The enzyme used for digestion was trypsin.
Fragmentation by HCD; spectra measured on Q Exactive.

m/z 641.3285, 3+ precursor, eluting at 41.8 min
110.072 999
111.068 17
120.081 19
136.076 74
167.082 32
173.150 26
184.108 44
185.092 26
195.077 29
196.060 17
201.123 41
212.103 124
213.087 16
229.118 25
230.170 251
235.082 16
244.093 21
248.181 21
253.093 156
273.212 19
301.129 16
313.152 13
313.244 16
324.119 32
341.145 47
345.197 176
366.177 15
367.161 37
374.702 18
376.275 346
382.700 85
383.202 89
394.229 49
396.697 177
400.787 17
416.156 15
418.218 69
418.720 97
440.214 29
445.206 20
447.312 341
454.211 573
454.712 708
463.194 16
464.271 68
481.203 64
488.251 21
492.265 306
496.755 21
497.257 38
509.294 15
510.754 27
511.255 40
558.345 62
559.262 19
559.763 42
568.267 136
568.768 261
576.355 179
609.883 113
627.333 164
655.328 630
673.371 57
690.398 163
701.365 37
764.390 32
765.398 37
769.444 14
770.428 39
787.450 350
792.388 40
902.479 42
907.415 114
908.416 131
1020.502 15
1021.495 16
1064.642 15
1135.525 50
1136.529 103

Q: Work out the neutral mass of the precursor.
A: Neutral mass = 3 × (m/z − 1.00728) = 1920.964 Da.

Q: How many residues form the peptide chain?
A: The peptide is 12 residues long.

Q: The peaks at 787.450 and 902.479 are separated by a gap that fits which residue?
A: The gap comes to 115.029. The residue that fits is aspartate (D), residue mass 115.027.

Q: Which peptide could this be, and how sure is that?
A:
* [+229.1629]-DFYHDLDPNEAK[+229.1629] (prob. 0.99)

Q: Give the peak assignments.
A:
110.072 H immonium
120.081 F immonium
136.076 Y immonium
184.108 PN-CO internal
185.092 DP-CO internal
201.123 DL-CO internal
212.103 PN internal
213.087 DP internal
229.118 DL internal
230.170 cleaved tag
244.093 NE internal
253.093 HD internal
301.129 YH internal
341.145 PNE internal
345.197 b1
366.177 HDL internal
376.275 y1
394.229 y5++
396.697 b4++
416.156 YHD internal
440.214 LDPN internal
445.206 b5-H2O++
447.312 y2
454.211 b5++
464.271 a2
481.203 HDLD internal
492.265 b2
510.754 b6++
558.345 y3-H2O
559.262 b7-H2O++
568.267 b7++
576.355 y3
627.333 a3
655.328 b3
673.371 y4-NH3
690.398 y4
764.390 a4
769.444 y5-H2O
770.428 y5-NH3
787.450 y5
792.388 b4
902.479 y6
907.415 b5
908.416 b5 iso1
1020.502 b6
1135.525 b7